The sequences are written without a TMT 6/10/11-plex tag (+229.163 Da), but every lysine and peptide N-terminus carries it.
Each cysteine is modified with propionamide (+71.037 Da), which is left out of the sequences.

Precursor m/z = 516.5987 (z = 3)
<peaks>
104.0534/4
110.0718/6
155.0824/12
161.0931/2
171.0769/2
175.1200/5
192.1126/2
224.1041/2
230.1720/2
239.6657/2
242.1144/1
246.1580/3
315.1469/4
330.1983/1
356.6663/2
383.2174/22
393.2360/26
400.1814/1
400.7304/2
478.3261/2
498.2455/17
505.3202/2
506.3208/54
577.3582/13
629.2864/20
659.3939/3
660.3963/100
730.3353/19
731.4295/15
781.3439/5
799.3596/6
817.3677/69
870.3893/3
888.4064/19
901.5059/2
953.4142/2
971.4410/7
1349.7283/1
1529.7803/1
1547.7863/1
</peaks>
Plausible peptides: not identified
Neutral mass: 1546.774 Da

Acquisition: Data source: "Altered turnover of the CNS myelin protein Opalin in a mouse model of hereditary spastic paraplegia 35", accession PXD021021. Taxon: Mus musculus. Sample conditions: material: brain myelin; mixed conditions: wild type and FA2H knockout at 6, 13 and 17 months. Enzyme used for proteolysis: trypsin. Instrument used: LTQ Orbitrap Velos. Processing: isotope clusters collapsed and converted to charge 1; other peaks left as measured.